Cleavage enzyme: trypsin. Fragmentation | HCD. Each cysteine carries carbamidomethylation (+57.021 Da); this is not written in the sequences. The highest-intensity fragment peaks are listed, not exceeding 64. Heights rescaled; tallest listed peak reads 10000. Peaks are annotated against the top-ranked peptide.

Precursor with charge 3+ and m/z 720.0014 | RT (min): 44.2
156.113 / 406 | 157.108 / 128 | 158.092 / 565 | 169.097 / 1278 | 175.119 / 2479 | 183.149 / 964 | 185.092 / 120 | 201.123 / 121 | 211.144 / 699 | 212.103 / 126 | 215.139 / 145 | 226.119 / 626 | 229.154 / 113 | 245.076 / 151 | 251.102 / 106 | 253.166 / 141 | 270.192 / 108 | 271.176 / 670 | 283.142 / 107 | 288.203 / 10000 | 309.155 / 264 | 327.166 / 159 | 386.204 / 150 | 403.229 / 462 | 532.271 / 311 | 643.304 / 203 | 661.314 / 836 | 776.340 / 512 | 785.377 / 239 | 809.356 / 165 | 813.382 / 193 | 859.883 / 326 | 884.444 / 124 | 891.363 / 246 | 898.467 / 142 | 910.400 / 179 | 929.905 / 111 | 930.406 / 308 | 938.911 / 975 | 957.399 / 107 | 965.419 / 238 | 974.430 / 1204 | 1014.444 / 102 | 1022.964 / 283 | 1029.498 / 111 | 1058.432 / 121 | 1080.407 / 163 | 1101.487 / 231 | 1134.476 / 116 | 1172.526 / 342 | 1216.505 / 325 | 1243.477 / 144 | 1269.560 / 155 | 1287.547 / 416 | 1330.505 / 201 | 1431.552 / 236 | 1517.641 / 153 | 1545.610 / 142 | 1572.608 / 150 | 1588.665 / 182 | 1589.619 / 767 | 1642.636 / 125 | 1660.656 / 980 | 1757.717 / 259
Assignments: none
Rank 1: no reliable match